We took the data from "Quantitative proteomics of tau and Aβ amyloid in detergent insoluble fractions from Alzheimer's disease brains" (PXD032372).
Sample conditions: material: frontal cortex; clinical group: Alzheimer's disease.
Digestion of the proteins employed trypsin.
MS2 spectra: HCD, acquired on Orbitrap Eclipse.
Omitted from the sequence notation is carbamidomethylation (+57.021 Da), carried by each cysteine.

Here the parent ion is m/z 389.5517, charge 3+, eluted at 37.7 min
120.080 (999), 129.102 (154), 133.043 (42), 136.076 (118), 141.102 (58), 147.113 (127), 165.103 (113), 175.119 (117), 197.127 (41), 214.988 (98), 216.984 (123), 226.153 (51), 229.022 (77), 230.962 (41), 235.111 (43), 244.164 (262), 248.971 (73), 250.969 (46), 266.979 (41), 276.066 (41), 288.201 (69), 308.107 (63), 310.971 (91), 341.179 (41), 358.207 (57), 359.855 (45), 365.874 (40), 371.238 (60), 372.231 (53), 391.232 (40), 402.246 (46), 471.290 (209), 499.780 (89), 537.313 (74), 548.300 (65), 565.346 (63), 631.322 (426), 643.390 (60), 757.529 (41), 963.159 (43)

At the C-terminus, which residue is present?
R (arginine).

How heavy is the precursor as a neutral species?
1165.633 Da, which is the difference m/z − 1.00728 multiplied by 3.

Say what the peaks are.
120.080 [immonium F] | 141.102 [a2] | 175.119 [y1] | 365.874 [y9^3] | 402.246 [y3] | 499.780 [y8^2] | 643.390 [y5]

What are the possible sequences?
1. APAFHQLVQR | confident, 98%